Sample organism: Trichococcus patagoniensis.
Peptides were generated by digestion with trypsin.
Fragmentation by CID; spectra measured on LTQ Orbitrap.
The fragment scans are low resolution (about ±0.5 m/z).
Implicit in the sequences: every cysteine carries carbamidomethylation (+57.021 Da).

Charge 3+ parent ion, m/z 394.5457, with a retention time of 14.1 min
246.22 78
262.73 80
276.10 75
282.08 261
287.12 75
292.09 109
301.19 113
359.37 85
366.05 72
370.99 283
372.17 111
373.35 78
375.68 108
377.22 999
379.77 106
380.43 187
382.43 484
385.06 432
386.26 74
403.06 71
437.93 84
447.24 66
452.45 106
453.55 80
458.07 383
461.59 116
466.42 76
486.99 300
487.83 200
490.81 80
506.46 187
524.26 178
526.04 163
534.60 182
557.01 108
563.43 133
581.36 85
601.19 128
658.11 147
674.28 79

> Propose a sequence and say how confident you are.
1. IKEETGFTTR | confident, 99%

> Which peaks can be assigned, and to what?
276.10	y2
377.22	y3
524.26	y4
262.73	y4++
581.36	y5
534.60	y9++
370.99	b3
601.19	b5
301.19	b5++
658.11	b6
403.06	b7++